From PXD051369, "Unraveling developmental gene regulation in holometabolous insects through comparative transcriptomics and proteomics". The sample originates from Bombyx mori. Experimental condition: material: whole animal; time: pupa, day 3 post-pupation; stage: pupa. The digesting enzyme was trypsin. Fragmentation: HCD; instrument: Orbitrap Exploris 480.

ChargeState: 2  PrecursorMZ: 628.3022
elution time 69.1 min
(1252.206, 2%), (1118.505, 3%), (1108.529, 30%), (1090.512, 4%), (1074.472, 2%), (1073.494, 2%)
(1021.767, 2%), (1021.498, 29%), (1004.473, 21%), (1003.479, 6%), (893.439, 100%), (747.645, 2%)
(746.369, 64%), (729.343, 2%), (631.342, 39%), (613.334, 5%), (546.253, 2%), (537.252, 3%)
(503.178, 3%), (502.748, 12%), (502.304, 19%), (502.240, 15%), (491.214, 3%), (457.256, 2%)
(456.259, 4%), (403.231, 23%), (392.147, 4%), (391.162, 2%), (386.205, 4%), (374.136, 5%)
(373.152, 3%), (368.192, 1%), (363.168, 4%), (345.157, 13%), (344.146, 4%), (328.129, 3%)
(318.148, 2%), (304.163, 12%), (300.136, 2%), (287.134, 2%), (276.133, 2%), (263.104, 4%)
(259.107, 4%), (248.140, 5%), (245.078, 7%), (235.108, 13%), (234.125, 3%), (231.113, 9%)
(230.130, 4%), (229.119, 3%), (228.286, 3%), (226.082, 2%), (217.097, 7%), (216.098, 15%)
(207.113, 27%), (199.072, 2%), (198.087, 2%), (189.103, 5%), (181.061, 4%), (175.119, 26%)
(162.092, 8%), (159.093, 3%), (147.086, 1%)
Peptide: FSQFDEVVER 0.99
Chemical formula: C56H82N14O19
Monoisotopic mass: 1254.5881 Da
Backbone bonds with an ion: 9 of 9
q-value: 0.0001
From protein: Mitochondrial aldehyde dehydrogenase (733015, Q1HPM7)
Observed mass: 1254.590 Da
Residues whose order the peaks leave open: none
Explained peaks:
mz,ion
175.119,y(1)
304.163,y(2)
403.231,y(3)
502.304,y(4)
631.342,y(5)
746.369,y(6)
893.439,y(7)
1021.498,y(8)
1108.529,y(9)
235.108,b(2)
363.168,b(3)
287.134,y(2)-NH3
386.205,y(3)-NH3
613.334,y(5)-H2O
729.343,y(6)-NH3
1003.479,y(8)-H2O
1004.473,y(8)-NH3
1090.512,y(9)-H2O
546.253,y(9)-NH3²⁺
217.097,b(2)-H2O
345.157,b(3)-H2O
207.113,a(2)
198.087,int(SQ-H2O)
216.098,int(SQ)
229.119,int(EV)
245.078,int(DE)
248.140,int(QF-CO)
263.104,int(FD)
276.133,int(QF)
344.146,int(DEV)
374.136,int(FDE-H2O)
391.162,int(QFD)
392.147,int(FDE)
491.214,int(FDEV)